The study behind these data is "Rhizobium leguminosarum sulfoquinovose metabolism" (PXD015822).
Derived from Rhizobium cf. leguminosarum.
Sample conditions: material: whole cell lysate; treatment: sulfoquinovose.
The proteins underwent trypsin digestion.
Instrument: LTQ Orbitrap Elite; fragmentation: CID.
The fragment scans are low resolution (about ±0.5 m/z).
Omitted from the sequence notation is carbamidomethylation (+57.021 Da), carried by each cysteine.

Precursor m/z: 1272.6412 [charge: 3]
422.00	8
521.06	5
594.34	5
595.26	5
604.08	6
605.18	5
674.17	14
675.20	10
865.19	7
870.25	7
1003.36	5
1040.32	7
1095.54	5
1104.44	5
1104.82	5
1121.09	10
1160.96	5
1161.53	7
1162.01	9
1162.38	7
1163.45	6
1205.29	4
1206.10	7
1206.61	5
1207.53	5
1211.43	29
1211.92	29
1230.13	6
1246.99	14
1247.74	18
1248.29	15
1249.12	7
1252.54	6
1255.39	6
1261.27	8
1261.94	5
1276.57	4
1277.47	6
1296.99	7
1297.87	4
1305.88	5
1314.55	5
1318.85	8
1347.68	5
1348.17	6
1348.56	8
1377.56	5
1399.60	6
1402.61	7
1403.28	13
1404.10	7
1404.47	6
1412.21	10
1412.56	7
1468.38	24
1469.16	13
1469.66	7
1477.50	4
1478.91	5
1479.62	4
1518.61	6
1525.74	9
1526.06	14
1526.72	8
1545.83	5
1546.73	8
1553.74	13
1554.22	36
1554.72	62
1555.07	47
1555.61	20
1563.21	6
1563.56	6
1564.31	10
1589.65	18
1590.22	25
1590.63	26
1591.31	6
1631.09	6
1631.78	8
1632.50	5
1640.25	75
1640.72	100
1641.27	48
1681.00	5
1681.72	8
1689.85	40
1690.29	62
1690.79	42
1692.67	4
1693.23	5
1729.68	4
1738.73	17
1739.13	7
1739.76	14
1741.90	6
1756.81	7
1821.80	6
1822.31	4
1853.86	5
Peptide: QGPGVVTAGDIQTVGDIEILNPEHVICTLDEGAEIR
Posterior probability: 90%
Competing matches: none
Modified residues: only the fixed ones | Formula: C163H267N45O58S | Precursor mass error: -0.8 ppm | Measured neutral mass: 3814.902 Da | Stretches of unproven order: Q1-V6, D10-V14, G15-I17, E18-V25, I26-C27, T28-D30, E31-R36
Matched peaks: 674.17 is y6, 1003.36 is y9, 1104.82 is y19++, 1206.61 is b13-H2O, 1246.99 is y22++, 1276.57 is y11, 1525.74 is y27++, 1554.22 is y28++, 1589.65 is y29++, 1640.25 is y30++, 1738.73 is y15 or y32++